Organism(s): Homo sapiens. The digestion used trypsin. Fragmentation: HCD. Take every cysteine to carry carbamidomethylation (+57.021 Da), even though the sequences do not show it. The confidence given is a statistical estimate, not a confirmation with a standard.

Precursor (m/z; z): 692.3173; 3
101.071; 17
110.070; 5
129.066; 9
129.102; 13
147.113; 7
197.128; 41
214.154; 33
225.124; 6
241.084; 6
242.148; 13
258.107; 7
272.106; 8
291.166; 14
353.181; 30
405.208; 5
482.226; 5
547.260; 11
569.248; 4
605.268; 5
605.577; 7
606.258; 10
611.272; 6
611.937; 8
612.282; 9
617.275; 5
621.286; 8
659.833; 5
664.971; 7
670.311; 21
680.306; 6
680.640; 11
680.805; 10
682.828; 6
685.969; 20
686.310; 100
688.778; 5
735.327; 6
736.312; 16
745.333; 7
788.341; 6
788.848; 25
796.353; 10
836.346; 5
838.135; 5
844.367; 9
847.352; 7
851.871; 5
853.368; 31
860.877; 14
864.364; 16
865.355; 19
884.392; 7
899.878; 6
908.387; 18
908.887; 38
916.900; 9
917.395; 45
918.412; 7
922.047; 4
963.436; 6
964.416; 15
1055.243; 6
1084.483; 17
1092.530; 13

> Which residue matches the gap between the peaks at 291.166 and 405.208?
Measured gap 114.042 versus residue mass 114.043: a match to asparagine (N).

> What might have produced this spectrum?
QIQESEHMKVEN[Deamidated]SENGSK (95%); or QIQESEHMKVENSEN[Deamidated]GSK (5%)
The site of the modification is ambiguous.

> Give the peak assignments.
prec-H2O+++ 686.310 | y16++ 917.395 | y16-NH3++ 908.887 | a2 214.154 | y15++ 853.368 | b3-NH3 353.181 | y14++ 788.848 | b11++ 670.311 | y8 865.355 | y16-H2O++ 908.387 | a1 101.071 | y7 736.312 | y9 964.416 | y3 291.166 | y1-H2O 129.102 | y10 1092.530 | b2 242.148 | b9-H2O++ 547.260 | y12++ 680.805 | y15-H2O++ 844.367 | y11++ 612.282 | y16+++ 611.937 | y6 621.286 | b15-NH3++ 884.392 | y8-H2O 847.352 | y1 147.113 | y13++ 745.333 | internal QE 258.107 | b2-NH3 225.124 | y4 405.208 | b4-NH3 482.226 | H immonium 110.070 | b5-NH3 569.248